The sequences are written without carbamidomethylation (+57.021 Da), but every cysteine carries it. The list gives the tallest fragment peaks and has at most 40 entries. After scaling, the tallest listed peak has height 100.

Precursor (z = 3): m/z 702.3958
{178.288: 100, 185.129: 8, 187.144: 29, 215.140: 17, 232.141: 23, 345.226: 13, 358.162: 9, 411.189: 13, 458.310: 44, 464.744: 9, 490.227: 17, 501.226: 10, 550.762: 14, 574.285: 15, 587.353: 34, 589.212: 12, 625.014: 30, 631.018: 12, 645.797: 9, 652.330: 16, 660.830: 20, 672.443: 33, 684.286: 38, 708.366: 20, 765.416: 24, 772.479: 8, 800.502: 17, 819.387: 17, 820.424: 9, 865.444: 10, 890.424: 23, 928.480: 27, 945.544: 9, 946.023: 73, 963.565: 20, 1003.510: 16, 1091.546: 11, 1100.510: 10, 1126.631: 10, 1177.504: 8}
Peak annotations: {"232.141": "y2 +GR", "345.226": "y3 +I", "458.310": "y4 +L", "672.443": "y6 +TL", "800.502": "y7 +Q", "963.565": "y8 +Y", "1126.631": "y9 +Y", "946.023": "y16++", "631.018": "y16+++", "215.140": "b2 +TI", "187.144": "a2", "411.189": "internal PPTD", "652.330": "internal PPTDIQ"}
Candidate sequences:
1. TIPPTDIQLYYQTLLIGR	0.90
Modifications: none | Calculated mass: 2104.1568 Da | Share of listed intensity explained: 38% | Backbone bonds with an ion: 8 of 17 | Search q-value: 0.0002 | Protein: DNA polymerase III subunit tau (dnaX, P06710) | Location: 319-336 | Residues the ladder does not order: T1-I2, P3-L9, T13-L14, G17-R18

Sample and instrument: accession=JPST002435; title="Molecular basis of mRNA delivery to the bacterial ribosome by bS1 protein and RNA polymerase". The material is from Escherichia coli. Sample conditions: fraction: peptide SEC fraction 8. Digestion protease: trypsin. The measurements used Orbitrap Fusion Lumos as the mass spectrometer and HCD for fragmentation.